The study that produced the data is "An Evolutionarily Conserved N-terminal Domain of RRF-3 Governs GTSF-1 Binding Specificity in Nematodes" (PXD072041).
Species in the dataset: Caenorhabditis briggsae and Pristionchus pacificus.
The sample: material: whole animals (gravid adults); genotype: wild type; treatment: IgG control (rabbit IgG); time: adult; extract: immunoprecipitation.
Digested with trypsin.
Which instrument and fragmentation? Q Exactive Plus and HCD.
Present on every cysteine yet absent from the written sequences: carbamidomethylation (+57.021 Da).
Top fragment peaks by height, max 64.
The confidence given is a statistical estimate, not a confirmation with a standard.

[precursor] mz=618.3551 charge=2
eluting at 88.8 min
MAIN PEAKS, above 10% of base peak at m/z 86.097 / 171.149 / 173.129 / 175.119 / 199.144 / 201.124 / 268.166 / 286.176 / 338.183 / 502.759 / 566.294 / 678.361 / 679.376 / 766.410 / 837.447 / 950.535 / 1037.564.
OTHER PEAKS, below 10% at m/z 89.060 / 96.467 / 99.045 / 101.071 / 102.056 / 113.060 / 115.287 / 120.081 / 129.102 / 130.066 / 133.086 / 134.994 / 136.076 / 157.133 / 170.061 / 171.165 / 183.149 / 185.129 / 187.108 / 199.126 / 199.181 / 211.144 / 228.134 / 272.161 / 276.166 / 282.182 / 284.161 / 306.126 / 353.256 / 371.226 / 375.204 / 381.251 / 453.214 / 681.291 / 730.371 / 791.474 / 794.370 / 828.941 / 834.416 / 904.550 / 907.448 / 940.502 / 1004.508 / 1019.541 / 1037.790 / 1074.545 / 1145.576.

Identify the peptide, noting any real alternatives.
VVSLASLLDYR - very high, 99%

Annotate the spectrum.
86.10 (L/I immonium); 136.08 (Y immonium); 157.13 (int(LA-CO)); 171.15 (a2); 173.13 (int(SL-CO)); 175.12 (y1); 185.13 (int(LA)); 187.11 (int(VS)); 199.14 (b2); 201.12 (int(SL)); 268.17 (b3-H2O); 272.16 (int(SLA)); 286.18 (b3); 338.18 (y2); 381.25 (b4-H2O); 453.21 (y3); 566.29 (y4); 679.38 (y5); 766.41 (y6); 837.45 (y7); 950.54 (y8); 1037.56 (y9)

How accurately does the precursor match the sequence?
Computed m/z 618.3533, giving +2.8 ppm error.